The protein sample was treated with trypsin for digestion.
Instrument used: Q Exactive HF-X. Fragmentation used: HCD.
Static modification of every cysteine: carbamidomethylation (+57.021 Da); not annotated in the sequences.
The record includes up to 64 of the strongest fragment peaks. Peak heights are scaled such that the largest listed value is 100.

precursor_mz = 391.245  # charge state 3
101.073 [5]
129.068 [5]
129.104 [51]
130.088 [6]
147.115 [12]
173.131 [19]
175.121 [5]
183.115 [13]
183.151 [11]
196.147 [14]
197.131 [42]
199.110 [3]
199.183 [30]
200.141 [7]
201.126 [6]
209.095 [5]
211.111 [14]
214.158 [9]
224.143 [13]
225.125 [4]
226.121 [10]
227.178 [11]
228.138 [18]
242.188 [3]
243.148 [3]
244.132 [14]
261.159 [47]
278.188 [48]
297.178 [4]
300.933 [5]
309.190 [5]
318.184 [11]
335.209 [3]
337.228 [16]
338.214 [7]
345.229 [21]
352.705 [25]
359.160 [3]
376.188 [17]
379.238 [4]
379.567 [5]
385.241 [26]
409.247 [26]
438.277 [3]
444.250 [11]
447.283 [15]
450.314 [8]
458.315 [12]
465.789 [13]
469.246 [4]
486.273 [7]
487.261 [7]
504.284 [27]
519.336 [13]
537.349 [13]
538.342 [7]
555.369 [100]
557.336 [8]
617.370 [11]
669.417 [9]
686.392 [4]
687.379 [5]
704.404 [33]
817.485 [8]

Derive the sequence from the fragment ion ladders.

The neutral mass of the precursor (m/z 391.245, 3+) is 1170.713 Da.

y series from the C-terminal end, starting value H2O + H+ (19.018):
y1 147.115: +128.097 = K
y2 261.159: +114.044 = N
y3 376.188: +115.029 = D
y4 504.284: +128.096 = K
y5 617.370: +113.086 = L/I
y6 704.404: +87.034 = S
y7 817.485: +113.081 = L/I
Delta (MH+ - last y): 354.24 = a gap that this step does not resolve

These steps get as far as <354.24>LSLKDNK, leaving the gaps open. Any L could be I.

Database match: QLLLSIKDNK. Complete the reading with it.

354.24: QLL, 354.227 by calculation
Total: 1170.697 Da calculated, 1170.713 Da from the precursor.

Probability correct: 99%
Peak assignments:
| m/z | ion |
|---|---|
| 101.073 | a1 |
| 129.104 | y1-H2O |
| 130.088 | y1-NH3 |
| 147.115 | y1 |
| 173.131 | int. LS-CO |
| 183.115 | int. LS-H2O |
| 199.183 | int. LL-CO |
| 201.126 | int. LS |
| 214.158 | a2 |
| 224.143 | b2-H2O |
| 225.125 | b2-NH3 |
| 227.178 | int. LL |
| 242.188 | int. IK |
| 243.148 | y2-H2O |
| 244.132 | y2-NH3 |
| 261.159 | y2 |
| 309.190 | y5(2+) |
| 337.228 | b3-H2O |
| 338.214 | b3-NH3 |
| 352.705 | y6(2+) |
| 359.160 | y3-NH3 |
| 376.188 | y3 |
| 385.241 | precursor-H2O(3+) |
| 409.247 | y7(2+) |
| 444.250 | int. SIKD |
| 447.283 | b8-H2O(2+) |
| 450.314 | b4-H2O |
| 465.789 | y8(2+) |
| 486.273 | y4-H2O |
| 487.261 | y4-NH3 |
| 504.284 | y4 |
| 537.349 | b5-H2O |
| 617.370 | y5 |
| 686.392 | y6-H2O |
| 687.379 | y6-NH3 |
| 704.404 | y6 |
| 817.485 | y7 |
Likely interfering peptide: INPIGLR, 2+, precursor 391.75. Ions: y1 175.121, b2 228.138, y3 345.229, b4 438.277, y4 458.315, y5 555.369, y6 669.417